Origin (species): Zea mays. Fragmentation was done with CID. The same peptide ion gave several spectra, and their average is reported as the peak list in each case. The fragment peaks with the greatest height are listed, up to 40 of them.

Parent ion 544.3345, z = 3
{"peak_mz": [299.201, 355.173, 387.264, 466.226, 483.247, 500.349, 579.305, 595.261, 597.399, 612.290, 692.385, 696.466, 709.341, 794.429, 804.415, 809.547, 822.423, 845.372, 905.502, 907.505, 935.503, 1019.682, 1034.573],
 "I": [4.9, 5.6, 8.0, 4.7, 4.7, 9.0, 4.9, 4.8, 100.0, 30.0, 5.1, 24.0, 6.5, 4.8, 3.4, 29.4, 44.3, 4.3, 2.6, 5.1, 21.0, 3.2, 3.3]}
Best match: DKPAAEPIIVPIVLR
Reliability: high, 99%
Modified residues: none; Formula: C76H131N19O20; Calculated monoisotopic mass: 1629.9818 Da; Share of listed intensity explained: 96%; Cleavages seen: 8 of 14
Fragment ions: 299.201 = y5²⁺, 355.173 = b7²⁺, 387.264 = y3, 466.226 = b5-NH3, 483.247 = b5, 500.349 = y4, 579.305 = internal-PAAEPI, 595.261 = b6-NH3, 597.399 = y5, 612.290 = b6, 696.466 = y6, 709.341 = b7, 794.429 = a8, 804.415 = b8-H2O, 809.547 = y7, 822.423 = b8, 907.505 = a9, 935.503 = b9, 1019.682 = y9, 1034.573 = b10